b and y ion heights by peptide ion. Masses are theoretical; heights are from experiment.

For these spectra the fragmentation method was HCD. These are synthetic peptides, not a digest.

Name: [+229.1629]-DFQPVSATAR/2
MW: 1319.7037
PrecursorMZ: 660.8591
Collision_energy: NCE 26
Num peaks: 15
175.119 68 y1
246.156 5 y2
345.197 95 b1
347.204 7 y3
418.241 7 y4
492.266 29 b2
505.273 9 y5
620.324 100 b3
701.394 77 y7
816.445 18 b5
829.453 15 y8
903.477 8 b6
976.521 37 y9
1075.562 5 b8
1146.599 12 b9

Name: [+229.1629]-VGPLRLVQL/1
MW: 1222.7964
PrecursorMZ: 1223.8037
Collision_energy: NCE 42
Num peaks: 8
329.239 100 b1
386.260 69 b2
483.313 10 b3
596.397 23 b4
628.414 6 y5
752.498 22 b5
964.651 8 b7
1092.709 5 b8

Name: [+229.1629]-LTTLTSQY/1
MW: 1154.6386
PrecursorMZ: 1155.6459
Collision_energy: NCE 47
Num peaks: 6
182.081 3 y1
343.254 100 b1
444.302 82 b2
545.350 36 b3
658.434 6 b4
759.481 1 b5

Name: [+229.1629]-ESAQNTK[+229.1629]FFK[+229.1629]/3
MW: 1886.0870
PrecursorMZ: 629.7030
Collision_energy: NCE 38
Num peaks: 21
359.213 97 b1
376.276 100 y1
446.245 46 b2
514.339 23 y4++
517.282 41 b3
523.344 76 y2
564.863 31 y5++
609.348 77 b7++
621.884 37 y6++
645.341 41 b4
670.413 81 y3
682.882 36 b8++
685.913 22 y7++
721.432 23 y8++
756.417 27 b9++
759.383 27 b5
764.948 74 y9++
860.431 16 b6
1027.670 6 y4
1128.718 4 y5
1242.761 5 y6

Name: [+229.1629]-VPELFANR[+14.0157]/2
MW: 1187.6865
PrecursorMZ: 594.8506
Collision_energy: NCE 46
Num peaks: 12
189.135 89 y1
303.178 8 y2
329.239 100 b1
374.215 10 y3
426.291 3 b2
521.283 13 y4
555.334 59 b3
634.367 26 y5
668.418 33 b4
763.410 8 y6
815.486 8 b5
860.462 40 y7

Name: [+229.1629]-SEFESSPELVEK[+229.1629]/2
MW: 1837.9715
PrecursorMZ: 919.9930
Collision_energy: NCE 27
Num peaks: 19
317.202 22 b1
376.276 92 y1
446.245 59 b2
505.318 70 y2
593.313 29 b3
604.387 33 y3
717.471 29 y4
722.356 69 b4
809.388 32 b5
896.420 100 b6
943.566 91 y6
1030.598 30 y7
1117.630 43 y8
1122.515 21 b8
1235.599 19 b9
1246.673 13 y9
1334.668 20 b10
1393.741 18 y10
1463.710 22 b11

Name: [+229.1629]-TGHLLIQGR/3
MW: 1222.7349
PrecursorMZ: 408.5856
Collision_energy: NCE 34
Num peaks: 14
175.119 10 y1
232.140 8 y2
263.153 61 b3++
319.695 24 b4++
331.218 5 b1
360.199 29 y3
376.237 5 b5++
388.239 52 b2
473.283 71 y4
525.298 100 b3
586.367 67 y5
638.382 9 b4
699.451 15 y6
751.466 2 b5

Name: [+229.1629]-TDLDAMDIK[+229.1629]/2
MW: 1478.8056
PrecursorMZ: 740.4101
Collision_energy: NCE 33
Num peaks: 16
331.218 12 b1
376.276 38 y1
446.245 57 b2
489.360 100 y2
559.329 10 b3
604.387 13 y3
674.356 72 b4
735.427 12 y4
745.393 18 b5
806.464 52 y5
876.433 11 b6
921.491 15 y6
991.460 93 b7
1034.575 25 y7
1104.544 14 b8
1149.602 13 y8

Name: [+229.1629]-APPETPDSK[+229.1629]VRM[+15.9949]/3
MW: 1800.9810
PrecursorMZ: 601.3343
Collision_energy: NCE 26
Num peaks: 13
166.053 7 y1
301.207 40 b1
433.260 86 y5++
539.300 11 y7++
589.824 92 y8++
624.355 50 b4
691.390 4 b9++
702.871 5 y10++
725.403 11 b5
740.924 8 b10++
751.398 100 y11++
822.456 16 b6
937.483 48 b7